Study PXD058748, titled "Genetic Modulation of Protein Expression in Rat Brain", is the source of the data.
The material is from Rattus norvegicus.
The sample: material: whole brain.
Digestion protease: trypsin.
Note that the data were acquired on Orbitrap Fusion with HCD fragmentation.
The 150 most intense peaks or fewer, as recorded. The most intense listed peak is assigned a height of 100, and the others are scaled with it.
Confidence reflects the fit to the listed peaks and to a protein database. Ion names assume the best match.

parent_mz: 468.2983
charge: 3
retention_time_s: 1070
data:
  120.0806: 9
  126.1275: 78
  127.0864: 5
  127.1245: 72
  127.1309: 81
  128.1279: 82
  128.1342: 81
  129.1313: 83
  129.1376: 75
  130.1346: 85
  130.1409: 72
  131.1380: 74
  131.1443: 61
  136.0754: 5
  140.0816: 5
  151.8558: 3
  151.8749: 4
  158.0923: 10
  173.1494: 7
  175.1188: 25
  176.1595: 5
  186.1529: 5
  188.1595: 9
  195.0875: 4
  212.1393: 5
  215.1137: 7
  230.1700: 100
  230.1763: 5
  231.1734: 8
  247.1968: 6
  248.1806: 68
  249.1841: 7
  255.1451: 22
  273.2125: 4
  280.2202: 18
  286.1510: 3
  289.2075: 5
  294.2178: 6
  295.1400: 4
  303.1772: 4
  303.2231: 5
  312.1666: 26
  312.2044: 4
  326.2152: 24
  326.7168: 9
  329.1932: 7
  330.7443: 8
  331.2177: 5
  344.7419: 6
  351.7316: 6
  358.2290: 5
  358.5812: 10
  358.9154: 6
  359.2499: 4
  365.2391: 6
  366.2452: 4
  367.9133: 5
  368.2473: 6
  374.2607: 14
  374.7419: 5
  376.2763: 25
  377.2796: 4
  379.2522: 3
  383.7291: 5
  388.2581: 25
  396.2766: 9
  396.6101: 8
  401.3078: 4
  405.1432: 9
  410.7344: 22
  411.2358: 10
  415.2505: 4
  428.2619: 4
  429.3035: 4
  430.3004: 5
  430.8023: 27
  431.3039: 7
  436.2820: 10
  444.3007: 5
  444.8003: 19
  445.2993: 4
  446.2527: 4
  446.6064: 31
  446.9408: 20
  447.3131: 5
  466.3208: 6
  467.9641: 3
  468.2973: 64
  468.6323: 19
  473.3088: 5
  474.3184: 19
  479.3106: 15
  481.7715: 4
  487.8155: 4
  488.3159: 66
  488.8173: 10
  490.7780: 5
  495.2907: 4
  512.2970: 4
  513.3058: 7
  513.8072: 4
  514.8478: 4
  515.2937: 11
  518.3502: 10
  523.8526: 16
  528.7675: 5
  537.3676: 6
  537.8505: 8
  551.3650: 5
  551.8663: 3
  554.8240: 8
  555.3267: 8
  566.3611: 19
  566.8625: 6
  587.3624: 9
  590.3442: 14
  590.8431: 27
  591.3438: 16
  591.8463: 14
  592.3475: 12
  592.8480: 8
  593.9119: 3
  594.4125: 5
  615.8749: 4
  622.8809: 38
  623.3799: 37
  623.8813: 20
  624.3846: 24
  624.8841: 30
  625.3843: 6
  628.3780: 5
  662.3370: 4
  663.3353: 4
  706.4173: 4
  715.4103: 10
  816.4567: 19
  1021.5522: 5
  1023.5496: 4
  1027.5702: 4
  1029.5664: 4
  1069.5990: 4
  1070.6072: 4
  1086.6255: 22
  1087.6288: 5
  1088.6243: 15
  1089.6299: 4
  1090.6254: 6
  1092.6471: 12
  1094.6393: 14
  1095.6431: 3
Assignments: y1 +R (175.1188), y3 +GP (329.1932), y4 +V (428.2619), y5 +S (515.2937), y6 +L (628.3780), y7 +S (715.4103), y8 +T (816.4567), b1^2 +[TMT6plex]-K[TMT6plex] (294.2178), b2^2 +T (344.7419), b3^2 +S (388.2581), b4^2 +L (444.8003), b5^2 +S (488.3159), b6^2 +V (537.8505), b7^2 +G (566.3611), y1-NH3 (158.0923), y2-NH3 (255.1451), y3-NH3 (312.1666), b3-H2O^2 (379.2522), b4-NH3^2 (436.2820), b5-H2O^2 (479.3106), precursor^3 (468.2973), whole tag (230.1700), reporter (126.1275), reporter (127.1245), reporter (127.1309), reporter (128.1279), reporter (128.1342), reporter (129.1313), reporter (129.1376), reporter (130.1346), reporter (130.1409), reporter (131.1380), reporter (131.1443), whole tag M+1 (231.1734), b4^2 M+1 (445.2993), precursor^3 M+1 (468.6323), b5^2 M+1 (488.8173), b7^2 M+1 (566.8625)
Putative IDs:
  [TMT6plex]-K[TMT6plex]TSLSVGPR - 0.99
PTMs: a TMT 6/10/11-plex tag on the N-terminus and a TMT 6/10/11-plex tag on K1
Elemental formula: C56[13C]8H113N15[15N]2O17
Calculated mass: 1401.8709 Da
Mass error: +1.5 ppm
Matched intensity: 57%
Protein match: Thyroid hormone receptor interactor 4 (Trip4, A0ABK0LWZ7)
Species: Rattus norvegicus
Precursor neutral mass: 1401.873 Da